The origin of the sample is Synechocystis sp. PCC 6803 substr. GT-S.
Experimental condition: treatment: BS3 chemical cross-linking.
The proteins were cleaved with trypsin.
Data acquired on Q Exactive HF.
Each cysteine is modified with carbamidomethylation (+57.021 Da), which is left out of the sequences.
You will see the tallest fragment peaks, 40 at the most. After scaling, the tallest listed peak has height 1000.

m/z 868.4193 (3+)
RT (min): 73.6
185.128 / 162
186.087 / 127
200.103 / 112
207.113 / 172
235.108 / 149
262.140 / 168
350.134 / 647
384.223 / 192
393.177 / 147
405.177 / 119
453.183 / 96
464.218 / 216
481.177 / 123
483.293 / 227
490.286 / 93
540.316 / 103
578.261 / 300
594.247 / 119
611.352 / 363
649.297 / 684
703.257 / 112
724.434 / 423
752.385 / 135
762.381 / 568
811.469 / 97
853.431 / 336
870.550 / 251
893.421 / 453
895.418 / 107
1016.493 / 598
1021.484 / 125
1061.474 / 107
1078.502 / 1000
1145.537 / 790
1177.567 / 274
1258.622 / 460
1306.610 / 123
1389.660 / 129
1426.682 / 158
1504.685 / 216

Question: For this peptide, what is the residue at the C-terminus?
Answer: Residue: lysine (K).

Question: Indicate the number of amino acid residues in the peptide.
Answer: Residues: 26.

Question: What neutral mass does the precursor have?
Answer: (m/z − 1.00728) × 3 = 2602.236 Da.

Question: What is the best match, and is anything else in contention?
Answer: AIAQVGAISAGNDEEVGQMIANAMDK
Est. probability: 99%
Could also be: nothing close

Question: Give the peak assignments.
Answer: 1078.502 [y10], 649.297 [y6], 762.381 [y7], 893.421 [y8], 724.434 [b8], 611.352 [b7], 578.261 [y5], 1177.567 [y11], 483.293 [b5], 464.218 [y4], 384.223 [b4], 262.140 [y2], 185.128 [b2], 1426.682 [b15], 393.177 [y3], 186.087 [internal GQ], 1021.484 [y9], 1306.610 [y12], 200.103 [internal AQ], 1061.474 [y10-NH3], 540.316 [b6], 811.469 [b9]